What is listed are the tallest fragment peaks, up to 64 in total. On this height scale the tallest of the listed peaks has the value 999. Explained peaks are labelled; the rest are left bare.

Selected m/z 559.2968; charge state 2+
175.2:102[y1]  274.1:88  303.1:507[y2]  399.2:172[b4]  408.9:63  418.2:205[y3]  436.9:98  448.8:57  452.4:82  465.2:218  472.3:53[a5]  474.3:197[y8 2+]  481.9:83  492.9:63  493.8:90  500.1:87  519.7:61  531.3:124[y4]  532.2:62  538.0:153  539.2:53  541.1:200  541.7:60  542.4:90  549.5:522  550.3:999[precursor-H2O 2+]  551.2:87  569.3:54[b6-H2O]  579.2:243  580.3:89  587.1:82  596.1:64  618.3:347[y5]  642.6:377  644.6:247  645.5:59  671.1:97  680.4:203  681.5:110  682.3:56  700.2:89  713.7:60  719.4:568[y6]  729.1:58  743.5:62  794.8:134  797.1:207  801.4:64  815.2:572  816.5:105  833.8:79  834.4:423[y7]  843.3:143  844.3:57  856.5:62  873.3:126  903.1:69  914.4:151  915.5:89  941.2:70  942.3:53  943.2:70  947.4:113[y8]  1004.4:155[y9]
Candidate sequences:
#1 LGLDTSLDQR	99%
Molecular formula: C46H80N14O18
Calculated monoisotopic mass: 1116.5775 Da
Precursor error: +1.4 ppm
Explained intensity: 39%
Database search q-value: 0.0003
Precursor neutral mass: 1116.579 Da
Order not fixed by the main ion series: none

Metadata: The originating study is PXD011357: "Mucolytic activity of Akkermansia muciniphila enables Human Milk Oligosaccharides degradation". In terms of species, the sample is from Akkermansia muciniphila ATCC BAA-835. The study asks whether Akkermansia muciniphila can grow on human milk and degrade human milk oligosaccharides using its mucin-degrading enzymes. Label-free proteomics compared cells grown in basal medium with purified mucin (15 h) against cells grown with 10% human milk (48 h), with 4 biological replicates each and each gel lane cut into three slices. Recorded for this sample: strain: Muc T (ATCC BAA-835); material: cells; genotype: wild type; medium: basal medium with 0.5% purified mucin; time: 15 h. Peptides were produced with trypsin as the protease. The peptide ions were fragmented by CID; the mass spectrometer was LTQ Orbitrap. Fragment tolerance: 0.5 m/z.